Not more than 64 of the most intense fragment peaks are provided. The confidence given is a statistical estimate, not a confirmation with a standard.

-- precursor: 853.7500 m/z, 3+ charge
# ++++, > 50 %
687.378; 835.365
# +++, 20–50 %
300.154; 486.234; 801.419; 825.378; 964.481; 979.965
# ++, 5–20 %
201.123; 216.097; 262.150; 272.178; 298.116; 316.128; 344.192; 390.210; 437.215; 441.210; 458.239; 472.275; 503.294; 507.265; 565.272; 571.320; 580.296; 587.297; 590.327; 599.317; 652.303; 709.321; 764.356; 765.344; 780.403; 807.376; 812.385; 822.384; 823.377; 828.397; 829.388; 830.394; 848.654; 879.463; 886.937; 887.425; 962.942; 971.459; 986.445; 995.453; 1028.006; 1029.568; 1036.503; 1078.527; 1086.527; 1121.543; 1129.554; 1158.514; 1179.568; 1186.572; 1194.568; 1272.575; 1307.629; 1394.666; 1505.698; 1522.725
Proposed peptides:
1. GLEWIGEINHSGSTNYNPSLKSR - 0.60
2. none of these - 0.40
Identified fragments:
262.150,y2
300.154,b3
486.234,b4
599.317,b5
822.384,y15-18(2+)
1121.543,y20-18(2+)
1186.572,y21-17(2+)
458.239,a4
571.320,a5

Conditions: Derived from Homo sapiens. Conditions of this sample: material: serum antibodies; extract: desmoglein affinity column unbound fraction; method: LC-MS/MS, Q Exactive Plus. The proteins underwent trypsin digestion. Fragmentation was done with HCD.